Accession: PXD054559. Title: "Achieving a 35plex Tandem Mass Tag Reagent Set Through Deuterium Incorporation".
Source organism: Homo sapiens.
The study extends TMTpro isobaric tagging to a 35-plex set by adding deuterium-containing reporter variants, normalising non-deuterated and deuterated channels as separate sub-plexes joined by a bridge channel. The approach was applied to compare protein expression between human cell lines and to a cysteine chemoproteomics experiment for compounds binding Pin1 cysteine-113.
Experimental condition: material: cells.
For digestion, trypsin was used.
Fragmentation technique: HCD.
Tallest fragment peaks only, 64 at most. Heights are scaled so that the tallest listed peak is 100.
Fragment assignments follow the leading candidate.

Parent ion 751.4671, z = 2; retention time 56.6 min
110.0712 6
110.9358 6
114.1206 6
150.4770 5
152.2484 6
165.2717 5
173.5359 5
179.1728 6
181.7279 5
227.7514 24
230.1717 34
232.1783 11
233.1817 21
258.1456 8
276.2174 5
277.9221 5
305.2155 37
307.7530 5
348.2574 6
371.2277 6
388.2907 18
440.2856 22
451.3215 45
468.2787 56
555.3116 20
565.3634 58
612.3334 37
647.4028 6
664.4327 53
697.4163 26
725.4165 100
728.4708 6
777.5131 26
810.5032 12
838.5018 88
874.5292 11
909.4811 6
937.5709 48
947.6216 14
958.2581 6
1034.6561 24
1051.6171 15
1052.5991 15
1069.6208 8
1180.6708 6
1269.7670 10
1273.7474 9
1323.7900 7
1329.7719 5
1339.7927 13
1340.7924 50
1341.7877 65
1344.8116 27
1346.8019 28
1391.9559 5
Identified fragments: 451.3215 is y1, 565.3634 is y2, 664.4327 is y3, 777.5131 is y4, 947.6216 is y6, 1034.6561 is y7, 468.2787 is b1, 555.3116 is b2, 612.3334 is b3, 725.4165 is b4, 838.5018 is b5, 937.5709 is b6, 1051.6171 is b7, 647.4028 is y3-NH3, 440.2856 is a1, 810.5032 is a5, 258.1456 is int(SGL), 371.2277 is int(SGLI), 305.2155 is tag ion
Peptide call: [+304.2071]-YSGLIVNK[+304.2071]
Est. probability: 99%
Runners-up: none close
Elemental formula: C57[13C]14H118N12[15N]4O18
Calculated mass: 1500.9161 Da
Mass error: +2.4 ppm
Bond coverage: 7 of 7
Source protein: Dipeptidyl peptidase 9 (DPP9, Q86TI2)
Protein's organism: Homo sapiens
Neutral mass: 1500.920 Da
Order not fixed by the main ion series: none